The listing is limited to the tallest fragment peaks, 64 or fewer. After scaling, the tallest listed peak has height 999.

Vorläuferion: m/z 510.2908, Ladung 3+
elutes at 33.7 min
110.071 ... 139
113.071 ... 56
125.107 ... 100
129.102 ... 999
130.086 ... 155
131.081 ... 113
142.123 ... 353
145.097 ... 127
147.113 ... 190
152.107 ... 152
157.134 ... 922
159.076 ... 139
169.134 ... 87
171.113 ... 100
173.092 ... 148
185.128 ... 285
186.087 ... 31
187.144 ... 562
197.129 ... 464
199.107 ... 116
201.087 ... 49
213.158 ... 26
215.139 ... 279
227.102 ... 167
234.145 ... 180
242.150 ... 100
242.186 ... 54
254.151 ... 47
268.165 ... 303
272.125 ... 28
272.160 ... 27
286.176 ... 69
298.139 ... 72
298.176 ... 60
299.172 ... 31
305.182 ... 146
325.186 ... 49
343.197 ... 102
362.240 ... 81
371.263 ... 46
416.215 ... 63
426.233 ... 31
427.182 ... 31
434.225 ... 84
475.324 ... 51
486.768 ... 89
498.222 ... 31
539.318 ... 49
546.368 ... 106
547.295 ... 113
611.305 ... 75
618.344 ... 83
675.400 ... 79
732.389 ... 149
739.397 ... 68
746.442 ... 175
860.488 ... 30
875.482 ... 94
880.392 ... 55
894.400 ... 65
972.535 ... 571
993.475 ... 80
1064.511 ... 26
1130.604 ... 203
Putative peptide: LTAIGTPEAEALKSK 0.99
Formula: C67H117N17O23; Theoretical neutral mass: 1527.8508 Da; Mass error: -0.2 ppm; Bond coverage: 11 of 14; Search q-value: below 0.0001; Residues whose order the peaks leave open: L1-T2, G5-T6, E10-A11
Identified fragments: 147.11 [y1] | 234.15 [y2] | 362.24 [y3] | 475.32 [y4] | 675.40 [y6] | 746.44 [y7] | 875.48 [y8] | 972.54 [y9] | 486.77 [y9(2+)] | 1130.60 [y11] | 215.14 [b2] | 286.18 [b3] | 129.10 [y1-H2O] | 130.09 [y1-NH3] | 197.13 [b2-H2O] | 268.17 [b3-H2O] | 539.32 [b6-H2O] | 187.14 [a2] | 242.15 [int AIG] | 254.15 [int IGT-H2O] | 272.13 [int AEA] | 272.16 [int IGT] | 298.14 [int PEA] | 343.20 [int TAIG] | 427.18 [int PEAE] | 498.22 [int PEAEA] | 611.31 [int PEAEAL]

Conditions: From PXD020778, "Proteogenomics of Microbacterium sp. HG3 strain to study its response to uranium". The sample analysed here came from Microbacterium sp. Protein digestion was performed with trypsin. The instrument in this experiment was Q Exactive HF.